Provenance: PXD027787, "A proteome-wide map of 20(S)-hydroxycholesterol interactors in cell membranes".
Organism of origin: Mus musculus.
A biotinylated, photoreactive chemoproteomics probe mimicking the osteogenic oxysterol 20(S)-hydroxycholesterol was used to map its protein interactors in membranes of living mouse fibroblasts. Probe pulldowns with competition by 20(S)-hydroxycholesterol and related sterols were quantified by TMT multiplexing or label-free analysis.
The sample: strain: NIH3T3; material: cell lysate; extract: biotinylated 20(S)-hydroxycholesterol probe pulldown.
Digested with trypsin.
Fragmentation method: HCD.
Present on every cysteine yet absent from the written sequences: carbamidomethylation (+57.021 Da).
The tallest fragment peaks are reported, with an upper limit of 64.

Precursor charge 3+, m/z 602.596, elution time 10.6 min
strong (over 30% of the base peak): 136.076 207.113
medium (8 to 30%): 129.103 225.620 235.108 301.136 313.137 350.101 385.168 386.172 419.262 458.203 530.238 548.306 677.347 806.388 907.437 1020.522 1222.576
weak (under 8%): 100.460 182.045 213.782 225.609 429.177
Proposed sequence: AYSDM[Oxidation]SDLTEEESGKK
Estimated probability: 99%
PTMs: oxidation on M5; Chemical formula: C73H116N18O33S; Theoretical neutral mass: 1804.7673 Da; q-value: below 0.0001; Protein match: Regulator of microtubule dynamics protein 3 (Rmdn3, Q3UJU9); Taxon: Mus musculus; Neutral mass: 1804.766 Da; Residues the ladder does not order: A1-Y2, S3-M5, S6-D7, S13-K16
Peak annotations: 419.262 [y4], 548.306 [y5], 677.347 [y6], 806.388 [y7], 907.437 [y8], 1020.522 [y9], 1222.576 [y11], 235.108 [b2], 129.103 [y1-H2O], 207.113 [a2], 350.101 [internal SDM[Oxidation]], 136.076 [imm Y]